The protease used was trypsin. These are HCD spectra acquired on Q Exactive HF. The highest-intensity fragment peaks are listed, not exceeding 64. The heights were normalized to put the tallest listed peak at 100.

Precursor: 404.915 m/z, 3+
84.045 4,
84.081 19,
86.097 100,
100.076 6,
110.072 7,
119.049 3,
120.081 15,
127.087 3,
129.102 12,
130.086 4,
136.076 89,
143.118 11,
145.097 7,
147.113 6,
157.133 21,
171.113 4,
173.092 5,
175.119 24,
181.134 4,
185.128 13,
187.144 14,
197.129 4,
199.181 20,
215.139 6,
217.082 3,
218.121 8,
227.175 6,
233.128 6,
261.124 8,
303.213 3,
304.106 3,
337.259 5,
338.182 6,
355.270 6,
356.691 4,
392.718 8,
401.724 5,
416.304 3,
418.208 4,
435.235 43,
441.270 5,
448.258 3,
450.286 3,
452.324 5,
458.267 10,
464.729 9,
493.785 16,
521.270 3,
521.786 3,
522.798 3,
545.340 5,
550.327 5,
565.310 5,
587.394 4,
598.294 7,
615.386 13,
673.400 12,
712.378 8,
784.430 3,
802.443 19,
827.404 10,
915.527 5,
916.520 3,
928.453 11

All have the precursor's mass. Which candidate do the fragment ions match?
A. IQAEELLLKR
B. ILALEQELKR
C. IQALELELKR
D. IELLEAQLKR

It's B: ILALEQELKR.

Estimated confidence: high
Peak annotations:
imm. E-H2O: 84.05
imm. K-NH3: 84.08
imm. L/I: 86.10
y1: 175.12
a2: 199.18
b2: 227.18
y2: 303.21
y6-H2O²⁺: 392.72
y6²⁺: 401.72
y7²⁺: 458.27
y8²⁺: 493.79
y4: 545.34
y9²⁺: 550.33
y5: 673.40
y6-H2O: 784.43
y6: 802.44
y7: 915.53